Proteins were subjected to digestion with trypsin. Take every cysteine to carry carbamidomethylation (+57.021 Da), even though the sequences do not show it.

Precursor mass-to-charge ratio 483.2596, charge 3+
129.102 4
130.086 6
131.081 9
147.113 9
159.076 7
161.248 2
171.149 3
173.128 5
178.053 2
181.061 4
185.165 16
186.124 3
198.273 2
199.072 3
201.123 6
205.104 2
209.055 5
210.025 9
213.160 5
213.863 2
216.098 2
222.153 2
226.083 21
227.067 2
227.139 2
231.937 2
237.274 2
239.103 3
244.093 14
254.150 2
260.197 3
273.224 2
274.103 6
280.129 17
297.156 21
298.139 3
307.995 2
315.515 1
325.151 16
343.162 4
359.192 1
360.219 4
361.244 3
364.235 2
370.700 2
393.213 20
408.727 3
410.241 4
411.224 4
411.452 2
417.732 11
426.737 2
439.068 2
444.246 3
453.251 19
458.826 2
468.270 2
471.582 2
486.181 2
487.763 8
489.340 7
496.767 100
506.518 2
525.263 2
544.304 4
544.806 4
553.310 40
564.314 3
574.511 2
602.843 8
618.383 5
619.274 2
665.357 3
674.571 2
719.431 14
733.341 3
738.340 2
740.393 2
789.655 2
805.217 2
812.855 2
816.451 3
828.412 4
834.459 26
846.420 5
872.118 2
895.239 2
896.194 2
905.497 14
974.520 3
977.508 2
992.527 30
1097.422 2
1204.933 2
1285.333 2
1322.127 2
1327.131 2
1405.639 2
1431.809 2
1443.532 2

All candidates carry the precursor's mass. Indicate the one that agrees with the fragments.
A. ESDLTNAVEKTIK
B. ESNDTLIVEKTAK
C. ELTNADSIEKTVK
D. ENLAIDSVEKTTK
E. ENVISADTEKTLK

E; ENVISADTEKTLK.

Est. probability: 99%
What each peak is: 496.767 = y9++ | 553.310 = y10++ | 992.527 = y9+ | 834.459 = y7+ | 226.083 = b2-H2O+ | 453.251 = y8++ | 325.151 = b3-H2O+ | 185.165 = internal VI-CO | 905.497 = y8+ | 719.431 = y6+ | 244.093 = b2+ | 417.732 = y7++ | 147.113 = y1+ | 131.081 = internal SA-CO | 487.763 = y9-H2O++ | 602.843 = y11++ | 159.076 = internal SA | 489.340 = y4+ | 130.086 = y1-NH3+ | 201.123 = internal IS | 274.103 = internal SAD | 618.383 = y5+ | 213.160 = internal VI | 173.128 = internal IS-CO | 129.102 = y1-H2O+ | 360.219 = y6++ | 343.162 = b3+ | 544.806 = y10-H2O++ 13C | 544.304 = y10-H2O++ | 260.197 = y2+ | 974.520 = y9-H2O+ | 361.244 = y3+ | 444.246 = y8-H2O++ | 408.727 = y7-H2O++ | 816.451 = y7-H2O+ | 227.067 = b2-NH3+ | 216.098 = a2+ | 525.263 = b5-H2O+ | 359.192 = internal TEK